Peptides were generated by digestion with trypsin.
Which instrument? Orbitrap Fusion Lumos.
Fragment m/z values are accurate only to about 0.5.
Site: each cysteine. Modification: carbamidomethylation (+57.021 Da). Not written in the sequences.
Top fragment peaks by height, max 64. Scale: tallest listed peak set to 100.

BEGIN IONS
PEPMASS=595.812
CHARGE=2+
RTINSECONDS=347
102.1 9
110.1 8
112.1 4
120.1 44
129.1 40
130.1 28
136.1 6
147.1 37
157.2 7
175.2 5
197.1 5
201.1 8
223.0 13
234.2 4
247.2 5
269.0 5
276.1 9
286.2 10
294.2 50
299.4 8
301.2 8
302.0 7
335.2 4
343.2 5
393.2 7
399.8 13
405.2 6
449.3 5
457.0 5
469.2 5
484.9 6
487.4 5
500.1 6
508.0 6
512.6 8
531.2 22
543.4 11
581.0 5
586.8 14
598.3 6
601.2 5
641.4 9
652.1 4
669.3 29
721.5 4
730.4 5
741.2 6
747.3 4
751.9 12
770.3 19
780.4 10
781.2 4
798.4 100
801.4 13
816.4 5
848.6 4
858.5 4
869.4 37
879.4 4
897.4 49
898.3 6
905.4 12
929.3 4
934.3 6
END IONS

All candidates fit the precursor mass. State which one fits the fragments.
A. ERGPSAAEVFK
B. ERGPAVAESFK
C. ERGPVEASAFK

A: ERGPSAAEVFK. Matching b and y ions: 17 for A, 12 for B and 12 for C.

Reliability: confident
Interpreted peaks: {"a1": 102.1, "immonium F": 120.1, "y1-H2O": 129.1, "y1": 147.1, "y2-H2O": 276.1, "b2": 286.2, "y2": 294.2, "b3": 343.2, "y3": 393.2, "b8²⁺": 399.8, "y10²⁺": 531.2, "precursor-H2O²⁺": 586.8, "b6": 598.3, "b7": 669.3, "a8": 770.3, "b8": 798.4, "y8": 848.6, "b9-H2O": 879.4, "b9": 897.4, "b9 iso1": 898.3, "y9": 905.4}